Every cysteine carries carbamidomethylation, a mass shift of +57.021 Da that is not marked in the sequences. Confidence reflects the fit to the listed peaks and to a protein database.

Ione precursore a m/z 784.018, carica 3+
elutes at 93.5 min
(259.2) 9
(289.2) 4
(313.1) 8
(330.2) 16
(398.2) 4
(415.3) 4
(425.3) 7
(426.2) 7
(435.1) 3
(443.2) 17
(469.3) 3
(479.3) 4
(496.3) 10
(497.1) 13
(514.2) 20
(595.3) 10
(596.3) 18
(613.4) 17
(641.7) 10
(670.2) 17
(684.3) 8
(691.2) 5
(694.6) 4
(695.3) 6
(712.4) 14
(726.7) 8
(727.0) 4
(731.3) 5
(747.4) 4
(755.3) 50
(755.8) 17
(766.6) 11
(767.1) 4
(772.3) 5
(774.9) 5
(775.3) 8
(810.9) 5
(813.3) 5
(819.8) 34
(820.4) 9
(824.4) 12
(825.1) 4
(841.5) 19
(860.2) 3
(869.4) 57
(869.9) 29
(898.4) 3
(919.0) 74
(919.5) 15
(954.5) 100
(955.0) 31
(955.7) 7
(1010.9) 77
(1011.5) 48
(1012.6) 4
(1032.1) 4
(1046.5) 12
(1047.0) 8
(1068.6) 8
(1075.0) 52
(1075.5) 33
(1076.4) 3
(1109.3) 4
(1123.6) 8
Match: NSGALAVVEGIGDHGCEYMTGGR
ID confidence: 0.99
Runners-up: none close
Matched intensity: 70%
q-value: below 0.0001
Neutral mass: 2349.032 Da
Residues whose order the peaks leave open: N1-S2, D13-C16, Y18-T20, G21-R23
Annotated peaks: y3 = 289.2 | y6 = 684.3 | y7 = 813.3 | y11++ = 641.7 | y12++ = 670.2 | y13++ = 726.7 | y14++ = 755.3 | y15++ = 819.8 | y16++ = 869.4 | y17++ = 919.0 | y18++ = 954.5 | y19++ = 1010.9 | y20++ = 1046.5 | y21++ = 1075.0 | b3 = 259.2 | b4 = 330.2 | b5 = 443.2 | b6 = 514.2 | b7 = 613.4 | b8 = 712.4 | b9 = 841.5 | b10 = 898.4 | b12 = 1068.6 | y15-H2O++ = 810.9 | b4-NH3 = 313.1 | b5-H2O = 425.3 | b5-NH3 = 426.2 | b6-H2O = 496.3 | b7-H2O = 595.3 | b7-NH3 = 596.3 | b8-NH3 = 695.3 | b9-NH3 = 824.4

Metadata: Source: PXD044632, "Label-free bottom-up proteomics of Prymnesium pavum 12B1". The sample comes from Prymnesium parvum. The proteins underwent trypsin digestion. MS instrument: Orbitrap Fusion | fragmentation: CID. Fragments were measured at unit resolution, so match them within 0.5 m/z.